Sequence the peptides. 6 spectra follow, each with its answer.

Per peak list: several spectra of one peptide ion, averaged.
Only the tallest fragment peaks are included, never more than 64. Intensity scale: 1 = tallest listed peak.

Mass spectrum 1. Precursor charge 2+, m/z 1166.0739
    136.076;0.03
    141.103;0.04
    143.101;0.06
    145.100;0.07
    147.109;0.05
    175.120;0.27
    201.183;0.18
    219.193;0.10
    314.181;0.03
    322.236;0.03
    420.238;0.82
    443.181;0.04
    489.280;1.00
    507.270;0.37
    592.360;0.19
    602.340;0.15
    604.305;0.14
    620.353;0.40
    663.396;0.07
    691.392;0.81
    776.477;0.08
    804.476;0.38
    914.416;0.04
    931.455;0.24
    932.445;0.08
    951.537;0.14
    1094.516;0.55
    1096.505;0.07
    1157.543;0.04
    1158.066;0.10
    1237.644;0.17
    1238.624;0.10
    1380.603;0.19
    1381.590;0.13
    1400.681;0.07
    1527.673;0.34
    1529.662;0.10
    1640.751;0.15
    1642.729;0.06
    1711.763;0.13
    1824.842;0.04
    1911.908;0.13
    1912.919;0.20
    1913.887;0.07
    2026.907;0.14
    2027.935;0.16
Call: [+304.2054]-DSLAIFGNDYPTEDGTGVR
Estimated confidence: 0.99
Theoretical neutral mass: 2330.1333 Da
Bonds covered: 11 of 18
Protein: UDP-glucose 4-epimerase (galE, P09147)
Taxon: Escherichia coli
Annotation:
    136.076;0.03 immonium Y
    141.103;0.04 ?
    143.101;0.06 ?
    145.100;0.07 ?
    147.109;0.05 ?
    175.120;0.27 y1
    201.183;0.18 ?
    219.193;0.10 ?
    314.181;0.03 y3-17
    322.236;0.03 ?
    420.238;0.82 b1
    443.181;0.04 int. PTED
    489.280;1.00 y5
    507.270;0.37 b2
    592.360;0.19 a3
    602.340;0.15 b3-18
    604.305;0.14 y6
    620.353;0.40 b3
    663.396;0.07 a4
    691.392;0.81 b4
    776.477;0.08 a5
    804.476;0.38 b5
    914.416;0.04 y9-17
    931.455;0.24 y9
    932.445;0.08 y9 isotope
    951.537;0.14 b6
    1094.516;0.55 y10
    1096.505;0.07 ?
    1157.543;0.04 p-17^2
    1158.066;0.10 ?
    1237.644;0.17 b9
    1238.624;0.10 ?
    1380.603;0.19 y13
    1381.590;0.13 y13 isotope
    1400.681;0.07 b10
    1527.673;0.34 y14
    1529.662;0.10 ?
    1640.751;0.15 y15
    1642.729;0.06 ?
    1711.763;0.13 y16
    1824.842;0.04 y17
    1911.908;0.13 y18
    1912.919;0.20 y18 isotope
    1913.887;0.07 ?
    2026.907;0.14 ?
    2027.935;0.16 ?

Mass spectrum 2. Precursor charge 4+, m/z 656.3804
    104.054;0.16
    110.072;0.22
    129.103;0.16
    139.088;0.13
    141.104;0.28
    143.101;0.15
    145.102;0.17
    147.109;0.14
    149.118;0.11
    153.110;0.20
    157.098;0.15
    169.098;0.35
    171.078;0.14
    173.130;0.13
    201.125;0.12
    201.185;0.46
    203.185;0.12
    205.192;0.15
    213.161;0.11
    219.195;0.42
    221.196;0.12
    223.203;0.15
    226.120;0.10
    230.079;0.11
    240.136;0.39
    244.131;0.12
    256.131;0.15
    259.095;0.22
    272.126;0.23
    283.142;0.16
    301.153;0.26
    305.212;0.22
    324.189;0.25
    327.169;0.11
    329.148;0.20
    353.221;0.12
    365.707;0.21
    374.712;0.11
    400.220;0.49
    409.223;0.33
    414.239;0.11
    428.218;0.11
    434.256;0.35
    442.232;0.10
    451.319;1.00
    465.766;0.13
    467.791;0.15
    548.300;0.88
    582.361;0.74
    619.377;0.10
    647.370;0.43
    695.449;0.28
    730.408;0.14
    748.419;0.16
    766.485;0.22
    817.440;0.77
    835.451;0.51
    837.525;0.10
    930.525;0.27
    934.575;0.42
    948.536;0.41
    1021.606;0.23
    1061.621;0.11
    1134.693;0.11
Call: [+304.2054]-ENVTSIIGN[+0.9840]GVVLSPAALMK[+304.2054]
Estimated confidence: 0.99
Theoretical neutral mass: 2621.4923 Da
Bonds covered: 15 of 19
Protein: Adenylosuccinate synthetase (purA, P0A7D4)
Taxon: Escherichia coli
Annotation:
    104.054;0.16 immonium M
    110.072;0.22 ?
    129.103;0.16 int. GV-28
    139.088;0.13 ?
    141.104;0.28 int. PA-28
    143.101;0.15 ?
    145.102;0.17 ?
    147.109;0.14 ?
    149.118;0.11 ?
    153.110;0.20 ?
    157.098;0.15 int. GV
    169.098;0.35 int. PA
    171.078;0.14 ?
    173.130;0.13 int. VT-28
    201.125;0.12 int. VT
    201.185;0.46 ?
    203.185;0.12 ?
    205.192;0.15 ?
    213.161;0.11 int. VL
    219.195;0.42 ?
    221.196;0.12 ?
    223.203;0.15 ?
    226.120;0.10 ?
    230.079;0.11 int. GN[+0.9840]G
    240.136;0.39 int. PAA
    244.131;0.12 ?
    256.131;0.15 int. SPA
    259.095;0.22 ?
    272.126;0.23 int. N[+0.9840]GV
    283.142;0.16 ?
    301.153;0.26 ?
    305.212;0.22 cleaved tag
    324.189;0.25 ?
    327.169;0.11 int. SPAA
    329.148;0.20 int. GN[+0.9840]GV
    353.221;0.12 int. PAAL
    365.707;0.21 ?
    374.712;0.11 ?
    400.220;0.49 ?
    409.223;0.33 ?
    414.239;0.11 ?
    428.218;0.11 ?
    434.256;0.35 b1
    442.232;0.10 ?
    451.319;1.00 y1
    465.766;0.13 ?
    467.791;0.15 y6^2
    548.300;0.88 b2
    582.361;0.74 y2
    619.377;0.10 a3
    647.370;0.43 b3
    695.449;0.28 y3
    730.408;0.14 b4-18
    748.419;0.16 b4
    766.485;0.22 y4
    817.440;0.77 b5-18
    835.451;0.51 b5
    837.525;0.10 y5
    930.525;0.27 b6-18
    934.575;0.42 y6
    948.536;0.41 b6
    1021.606;0.23 y7
    1061.621;0.11 b7
    1134.693;0.11 y8

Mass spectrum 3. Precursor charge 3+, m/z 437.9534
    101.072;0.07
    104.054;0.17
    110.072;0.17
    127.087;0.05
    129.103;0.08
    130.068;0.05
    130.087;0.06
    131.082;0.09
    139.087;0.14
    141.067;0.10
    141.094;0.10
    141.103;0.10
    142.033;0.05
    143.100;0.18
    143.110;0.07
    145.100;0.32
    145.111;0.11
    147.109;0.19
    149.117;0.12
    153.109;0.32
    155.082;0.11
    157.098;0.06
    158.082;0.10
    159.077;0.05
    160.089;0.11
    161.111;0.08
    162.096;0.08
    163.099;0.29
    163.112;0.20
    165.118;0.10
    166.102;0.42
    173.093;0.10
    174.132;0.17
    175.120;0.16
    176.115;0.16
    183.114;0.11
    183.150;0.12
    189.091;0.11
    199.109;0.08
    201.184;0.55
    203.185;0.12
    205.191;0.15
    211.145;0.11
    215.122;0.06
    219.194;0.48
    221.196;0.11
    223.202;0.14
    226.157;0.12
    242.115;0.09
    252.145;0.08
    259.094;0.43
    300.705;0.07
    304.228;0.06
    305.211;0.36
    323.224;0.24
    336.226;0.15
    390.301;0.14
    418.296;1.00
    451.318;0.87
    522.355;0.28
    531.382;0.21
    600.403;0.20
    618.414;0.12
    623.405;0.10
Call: [+304.2054]-IISATAK[+304.2054]
Estimated confidence: 0.99
Theoretical neutral mass: 1310.8383 Da
Bonds covered: 6 of 6
Protein: Beta-ketoacyl-[acyl-carrier-protein] synthase III (fabH, P0A6R0)
Taxon: Escherichia coli
Annotation:
    101.072;0.07 ?
    104.054;0.17 ?
    110.072;0.17 ?
    127.087;0.05 ?
    129.103;0.08 ?
    130.068;0.05 ?
    130.087;0.06 ?
    131.082;0.09 ?
    139.087;0.14 ?
    141.067;0.10 ?
    141.094;0.10 ?
    141.103;0.10 ?
    142.033;0.05 ?
    143.100;0.18 ?
    143.110;0.07 ?
    145.100;0.32 ?
    145.111;0.11 ?
    147.109;0.19 ?
    149.117;0.12 ?
    153.109;0.32 ?
    155.082;0.11 ?
    157.098;0.06 ?
    158.082;0.10 ?
    159.077;0.05 ?
    160.089;0.11 ?
    161.111;0.08 ?
    162.096;0.08 ?
    163.099;0.29 ?
    163.112;0.20 ?
    165.118;0.10 ?
    166.102;0.42 ?
    173.093;0.10 ?
    174.132;0.17 ?
    175.120;0.16 ?
    176.115;0.16 ?
    183.114;0.11 ?
    183.150;0.12 ?
    189.091;0.11 ?
    199.109;0.08 ?
    201.184;0.55 ?
    203.185;0.12 ?
    205.191;0.15 ?
    211.145;0.11 ?
    215.122;0.06 ?
    219.194;0.48 ?
    221.196;0.11 ?
    223.202;0.14 ?
    226.157;0.12 ?
    242.115;0.09 ?
    252.145;0.08 ?
    259.094;0.43 ?
    300.705;0.07 ?
    304.228;0.06 ?
    305.211;0.36 cleaved tag
    323.224;0.24 ?
    336.226;0.15 ?
    390.301;0.14 a1
    418.296;1.00 b1
    451.318;0.87 y1
    522.355;0.28 y2
    531.382;0.21 b2
    600.403;0.20 b3-18
    618.414;0.12 b3
    623.405;0.10 y3

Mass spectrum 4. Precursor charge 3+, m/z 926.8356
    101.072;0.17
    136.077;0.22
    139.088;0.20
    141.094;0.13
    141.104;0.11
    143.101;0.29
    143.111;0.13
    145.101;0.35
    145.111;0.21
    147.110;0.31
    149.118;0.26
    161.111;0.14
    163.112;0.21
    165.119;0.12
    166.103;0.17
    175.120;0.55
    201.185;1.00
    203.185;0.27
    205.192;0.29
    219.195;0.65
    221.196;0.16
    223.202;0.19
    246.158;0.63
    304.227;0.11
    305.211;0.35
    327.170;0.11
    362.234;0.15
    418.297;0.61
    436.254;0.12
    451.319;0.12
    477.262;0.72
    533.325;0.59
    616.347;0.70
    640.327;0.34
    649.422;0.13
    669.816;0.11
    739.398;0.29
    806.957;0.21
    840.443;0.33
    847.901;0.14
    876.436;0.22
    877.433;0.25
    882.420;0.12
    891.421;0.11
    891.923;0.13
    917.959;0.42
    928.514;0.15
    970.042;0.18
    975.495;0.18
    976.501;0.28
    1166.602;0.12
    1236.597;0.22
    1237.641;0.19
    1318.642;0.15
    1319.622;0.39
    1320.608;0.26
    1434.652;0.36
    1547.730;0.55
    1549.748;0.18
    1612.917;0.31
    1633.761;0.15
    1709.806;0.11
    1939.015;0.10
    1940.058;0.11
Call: [+304.2054]-GDYVTPTQPFSELSFRPTK[+304.2054]
Estimated confidence: 0.90
Theoretical neutral mass: 2777.4850 Da
Bonds covered: 8 of 18
Protein: Quinoprotein glucose dehydrogenase (gcd, P15877)
Taxon: Escherichia coli
Annotation:
    101.072;0.17 immonium Q
    136.077;0.22 immonium Y
    139.088;0.20 ?
    141.094;0.13 ?
    141.104;0.11 ?
    143.101;0.29 ?
    143.111;0.13 ?
    145.101;0.35 ?
    145.111;0.21 ?
    147.110;0.31 ?
    149.118;0.26 ?
    161.111;0.14 ?
    163.112;0.21 ?
    165.119;0.12 ?
    166.103;0.17 ?
    175.120;0.55 ?
    201.185;1.00 ?
    203.185;0.27 ?
    205.192;0.29 ?
    219.195;0.65 ?
    221.196;0.16 ?
    223.202;0.19 ?
    246.158;0.63 ?
    304.227;0.11 ?
    305.211;0.35 cleaved tag
    327.170;0.11 ?
    362.234;0.15 b1
    418.297;0.61 ?
    436.254;0.12 ?
    451.319;0.12 y1
    477.262;0.72 b2
    533.325;0.59 ?
    616.347;0.70 ?
    640.327;0.34 b3
    649.422;0.13 y3
    669.816;0.11 ?
    739.398;0.29 b4
    806.957;0.21 y11^2
    840.443;0.33 b5
    847.901;0.14 ?
    876.436;0.22 ?
    877.433;0.25 ?
    882.420;0.12 ?
    891.421;0.11 ?
    891.923;0.13 ?
    917.959;0.42 ?
    928.514;0.15 ?
    970.042;0.18 y14^2
    975.495;0.18 ?
    976.501;0.28 ?
    1166.602;0.12 b8
    1236.597;0.22 ?
    1237.641;0.19 ?
    1318.642;0.15 ?
    1319.622;0.39 ?
    1320.608;0.26 ?
    1434.652;0.36 ?
    1547.730;0.55 ?
    1549.748;0.18 ?
    1612.917;0.31 y11
    1633.761;0.15 ?
    1709.806;0.11 ?
    1939.015;0.10 ?
    1940.058;0.11 ?

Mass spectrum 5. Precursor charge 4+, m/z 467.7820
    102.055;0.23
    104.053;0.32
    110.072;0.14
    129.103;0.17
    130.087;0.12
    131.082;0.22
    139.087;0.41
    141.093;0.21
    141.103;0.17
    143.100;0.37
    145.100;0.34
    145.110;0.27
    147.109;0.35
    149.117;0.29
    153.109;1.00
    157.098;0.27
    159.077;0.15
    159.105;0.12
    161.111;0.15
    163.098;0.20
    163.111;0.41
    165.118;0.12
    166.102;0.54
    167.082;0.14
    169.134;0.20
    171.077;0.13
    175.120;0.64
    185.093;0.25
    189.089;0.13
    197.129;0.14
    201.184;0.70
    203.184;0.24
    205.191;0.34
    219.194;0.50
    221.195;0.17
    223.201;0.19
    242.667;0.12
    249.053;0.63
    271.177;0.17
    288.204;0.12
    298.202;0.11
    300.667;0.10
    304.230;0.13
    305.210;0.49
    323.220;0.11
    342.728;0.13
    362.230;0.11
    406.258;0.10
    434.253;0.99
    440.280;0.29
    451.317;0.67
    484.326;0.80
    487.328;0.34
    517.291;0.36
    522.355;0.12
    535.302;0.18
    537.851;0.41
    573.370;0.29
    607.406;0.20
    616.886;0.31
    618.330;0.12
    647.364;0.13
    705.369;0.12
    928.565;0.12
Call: [+304.2054]-ETTSATGK[+304.2054]PVLR
Estimated confidence: 0.99
Theoretical neutral mass: 1867.0988 Da
Bonds covered: 9 of 11
Protein: Uncharacterized lipoprotein YdcL (ydcL, P64451)
Taxon: Escherichia coli
Annotation:
    102.055;0.23 immonium E
    104.053;0.32 ?
    110.072;0.14 ?
    129.103;0.17 ?
    130.087;0.12 ?
    131.082;0.22 ?
    139.087;0.41 ?
    141.093;0.21 ?
    141.103;0.17 ?
    143.100;0.37 ?
    145.100;0.34 ?
    145.110;0.27 ?
    147.109;0.35 ?
    149.117;0.29 ?
    153.109;1.00 ?
    157.098;0.27 ?
    159.077;0.15 ?
    159.105;0.12 ?
    161.111;0.15 ?
    163.098;0.20 ?
    163.111;0.41 ?
    165.118;0.12 ?
    166.102;0.54 ?
    167.082;0.14 ?
    169.134;0.20 ?
    171.077;0.13 ?
    175.120;0.64 y1
    185.093;0.25 ?
    189.089;0.13 ?
    197.129;0.14 ?
    201.184;0.70 ?
    203.184;0.24 ?
    205.191;0.34 ?
    219.194;0.50 ?
    221.195;0.17 ?
    223.201;0.19 ?
    242.667;0.12 y4^2
    249.053;0.63 ?
    271.177;0.17 y2-17
    288.204;0.12 y2
    298.202;0.11 ?
    300.667;0.10 ?
    304.230;0.13 ?
    305.210;0.49 cleaved tag
    323.220;0.11 ?
    342.728;0.13 ?
    362.230;0.11 ?
    406.258;0.10 a1
    434.253;0.99 b1
    440.280;0.29 ?
    451.317;0.67 ?
    484.326;0.80 y4
    487.328;0.34 y6^2
    517.291;0.36 b2-18
    522.355;0.12 ?
    535.302;0.18 b2
    537.851;0.41 y7^2
    573.370;0.29 y8^2
    607.406;0.20 ?
    616.886;0.31 y9^2
    618.330;0.12 ?
    647.364;0.13 ?
    705.369;0.12 b4-18
    928.565;0.12 ?

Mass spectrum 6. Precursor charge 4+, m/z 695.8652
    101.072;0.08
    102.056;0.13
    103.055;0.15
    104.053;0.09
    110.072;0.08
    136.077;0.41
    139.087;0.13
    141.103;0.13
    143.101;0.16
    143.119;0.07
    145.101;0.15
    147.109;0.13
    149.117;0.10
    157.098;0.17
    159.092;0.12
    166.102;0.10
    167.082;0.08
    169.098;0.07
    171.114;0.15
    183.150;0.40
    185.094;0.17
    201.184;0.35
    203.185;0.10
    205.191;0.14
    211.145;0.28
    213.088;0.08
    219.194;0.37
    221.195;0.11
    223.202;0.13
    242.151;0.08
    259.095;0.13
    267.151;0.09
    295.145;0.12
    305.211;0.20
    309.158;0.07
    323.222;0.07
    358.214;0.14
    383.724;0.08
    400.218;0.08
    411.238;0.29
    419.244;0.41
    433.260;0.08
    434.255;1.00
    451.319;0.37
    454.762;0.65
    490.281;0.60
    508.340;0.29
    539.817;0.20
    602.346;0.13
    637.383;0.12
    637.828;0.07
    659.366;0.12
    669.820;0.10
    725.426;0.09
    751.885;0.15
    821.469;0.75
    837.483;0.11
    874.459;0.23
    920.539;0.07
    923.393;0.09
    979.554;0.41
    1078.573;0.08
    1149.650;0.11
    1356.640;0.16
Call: [+304.2054]-EPAGTGGFGYDPIFFVPSEGK[+304.2054]
Estimated confidence: 0.99
Theoretical neutral mass: 2779.4319 Da
Bonds covered: 10 of 20
Protein: dITP/XTP pyrophosphatase (rdgB, P52061)
Taxon: Escherichia coli
Annotation:
    101.072;0.08 ?
    102.056;0.13 immonium E
    103.055;0.15 ?
    104.053;0.09 ?
    110.072;0.08 ?
    136.077;0.41 immonium Y
    139.087;0.13 ?
    141.103;0.13 ?
    143.101;0.16 ?
    143.119;0.07 ?
    145.101;0.15 ?
    147.109;0.13 ?
    149.117;0.10 ?
    157.098;0.17 ?
    159.092;0.12 ?
    166.102;0.10 ?
    167.082;0.08 ?
    169.098;0.07 ?
    171.114;0.15 ?
    183.150;0.40 ?
    185.094;0.17 ?
    201.184;0.35 ?
    203.185;0.10 ?
    205.191;0.14 ?
    211.145;0.28 ?
    213.088;0.08 ?
    219.194;0.37 ?
    221.195;0.11 ?
    223.202;0.13 ?
    242.151;0.08 ?
    259.095;0.13 ?
    267.151;0.09 ?
    295.145;0.12 ?
    305.211;0.20 cleaved tag
    309.158;0.07 ?
    323.222;0.07 ?
    358.214;0.14 int. PIF
    383.724;0.08 ?
    400.218;0.08 ?
    411.238;0.29 y5^2
    419.244;0.41 ?
    433.260;0.08 ?
    434.255;1.00 b1
    451.319;0.37 y1
    454.762;0.65 ?
    490.281;0.60 ?
    508.340;0.29 y2
    539.817;0.20 ?
    602.346;0.13 b3
    637.383;0.12 y3
    637.828;0.07 ?
    659.366;0.12 b4
    669.820;0.10 ?
    725.426;0.09 ?
    751.885;0.15 ?
    821.469;0.75 y5
    837.483;0.11 ?
    874.459;0.23 b7
    920.539;0.07 y6
    923.393;0.09 ?
    979.554;0.41 ?
    1078.573;0.08 ?
    1149.650;0.11 ?
    1356.640;0.16 b11

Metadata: The sample under study is from Escherichia coli. Peptide fragmentation: HCD.